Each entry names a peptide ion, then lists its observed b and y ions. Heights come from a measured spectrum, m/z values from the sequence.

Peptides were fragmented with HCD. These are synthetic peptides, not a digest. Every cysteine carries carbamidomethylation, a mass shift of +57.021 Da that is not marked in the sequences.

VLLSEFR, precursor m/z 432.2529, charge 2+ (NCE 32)
- 764.430 (21) = y6+
- 651.346 (100) = y5+
- 538.262 (41) = y4+
- 451.230 (4) = y3+
- 322.187 (26) = y2+
- 213.160 (27) = b2+
- 175.119 (11) = y1+

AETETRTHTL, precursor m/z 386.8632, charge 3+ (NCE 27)
- 958.495 (2) = y8+
- 857.448 (18) = y7+
- 728.405 (33) = y6+
- 627.357 (4) = y5+
- 544.273 (27) = y9++
- 514.244 (2) = b9++
- 479.751 (100) = y8++
- 471.256 (45) = y4+
- 429.227 (12) = y7++
- 370.208 (4) = y3+
- 364.706 (12) = y6++
- 233.150 (44) = y2+
- 201.087 (38) = b2+
- 132.102 (7) = y1+

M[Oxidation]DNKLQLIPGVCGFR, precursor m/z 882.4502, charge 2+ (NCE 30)
- 1259.693 (20) = y11+
- 1146.609 (26) = y10+
- 1018.550 (25) = y9+
- 972.518 (11) = b8+
- 905.466 (22) = y8+
- 859.434 (7) = b7+
- 792.382 (100) = y7+
- 746.350 (4) = b6+
- 695.329 (2) = y6+
- 618.292 (13) = b5+
- 539.240 (3) = y4+
- 505.208 (6) = b4+
- 377.113 (4) = b3+
- 263.070 (7) = b2+
- 175.119 (9) = y1+

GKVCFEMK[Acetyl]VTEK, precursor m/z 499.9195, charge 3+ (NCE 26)
- 1053.529 (5) = y8+
- 1022.480 (9) = b8+
- 906.460 (16) = y7+
- 852.374 (16) = b7+
- 777.417 (85) = y6+
- 721.334 (47) = b6+
- 646.377 (100) = y5+
- 611.802 (2) = b10++
- 592.291 (34) = b5+
- 527.268 (2) = y8++
- 511.744 (11) = b8++
- 476.271 (95) = y4+
- 445.223 (31) = b4+
- 389.212 (30) = y6++
- 377.203 (60) = y3+
- 361.171 (11) = b6++
- 323.692 (17) = y5++
- 285.192 (6) = b3+
- 276.155 (16) = y2+
- 238.639 (7) = y4++
- 186.124 (19) = b2+
- 147.113 (21) = y1+

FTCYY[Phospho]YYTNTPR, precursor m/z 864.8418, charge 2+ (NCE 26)
- 1581.608 (1) = y11+
- 1480.560 (15) = y10+
- 1457.512 (2) = b10+
- 1356.464 (1) = b9+
- 1320.530 (52) = y9+
- 1157.466 (66) = y8+
- 1141.374 (5) = b7+
- 978.310 (6) = b6+
- 914.437 (50) = y7+
- 815.247 (15) = b5+
- 791.308 (18) = y11++
- 751.373 (37) = y6+
- 740.784 (100) = y10++
- 660.768 (5) = y9++
- 588.310 (38) = y5+
- 572.217 (4) = b4+
- 487.262 (16) = y4+
- 409.154 (18) = b3+
- 373.219 (18) = y3+
- 272.172 (25) = y2+
- 249.123 (10) = b2+
- 175.119 (3) = y1+

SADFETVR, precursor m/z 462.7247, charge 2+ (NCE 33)
- 837.410 (5) = y7+
- 766.373 (100) = y6+
- 651.346 (60) = y5+
- 504.278 (42) = y4+
- 375.235 (29) = y3+
- 274.187 (5) = y2+
- 274.103 (21) = b3+
- 175.119 (33) = y1+
- 159.076 (45) = b2+

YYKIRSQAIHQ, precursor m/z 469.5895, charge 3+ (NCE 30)
- 1123.626 (8) = b9+
- 1010.542 (3) = b8+
- 683.347 (1) = y6+
- 630.846 (15) = b10++
- 622.349 (53) = y10++
- 568.313 (1) = b4+
- 562.317 (6) = b9++
- 540.817 (100) = y9++
- 505.775 (6) = b8++
- 476.770 (30) = y8++
- 470.256 (33) = b7++
- 420.228 (4) = y7++
- 406.227 (1) = b6++
- 397.219 (3) = y3+
- 327.134 (6) = b2+
- 284.135 (28) = y2+
- 147.076 (47) = y1+

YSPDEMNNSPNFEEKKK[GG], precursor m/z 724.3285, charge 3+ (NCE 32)
- 1220.627 (38) = y9+
- 1133.595 (99) = y8+
- 1036.542 (26) = y7+
- 1004.457 (26) = y16++
- 960.941 (100) = y15++
- 922.499 (46) = y6+
- 912.415 (87) = y14++
- 854.902 (55) = y13++
- 790.380 (64) = y12++
- 775.431 (44) = y5+
- 724.860 (98) = y11++
- 667.839 (24) = y10++
- 646.388 (42) = y4+
- 610.817 (40) = y9++
- 567.301 (92) = y8++
- 517.346 (44) = y3+
- 461.753 (11) = y6++
- 389.251 (35) = y2+
- 261.156 (83) = y1+
- 251.103 (44) = b2+

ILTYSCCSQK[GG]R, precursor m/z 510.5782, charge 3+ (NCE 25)
- 1202.504 (2) = y8+
- 1039.441 (25) = y7+
- 952.409 (8) = y6+
- 792.378 (14) = y5+
- 708.822 (32) = y10++
- 652.280 (100) = y9++
- 632.347 (15) = y4+
- 601.756 (23) = y8++
- 545.315 (8) = y3+
- 520.224 (32) = y7++
- 476.708 (8) = y6++
- 417.257 (8) = y2+
- 396.693 (3) = y5++
- 328.223 (3) = b3+
- 273.161 (8) = y3++
- 227.175 (23) = b2+
- 175.119 (5) = y1+

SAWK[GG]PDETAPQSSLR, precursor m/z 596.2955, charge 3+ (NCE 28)
- 1200.585 (12) = y11+
- 1103.533 (2) = y10+
- 1100.501 (10) = b9+
- 1029.464 (3) = b8+
- 988.506 (2) = y9+
- 928.416 (3) = b7+
- 859.463 (4) = y8+
- 814.905 (7) = y13++
- 758.416 (8) = y7+
- 721.865 (14) = y12++
- 687.378 (100) = y6+
- 600.796 (13) = y11++
- 590.326 (11) = y5+
- 587.294 (13) = b4+
- 550.754 (2) = b9++
- 515.235 (3) = b8++
- 464.712 (1) = b7++
- 462.267 (14) = y4+
- 430.235 (2) = y8++
- 379.711 (4) = y7++
- 375.235 (2) = y3+
- 345.156 (5) = b3+
- 344.193 (76) = y6++
- 175.119 (2) = y1+
- 159.076 (8) = b2+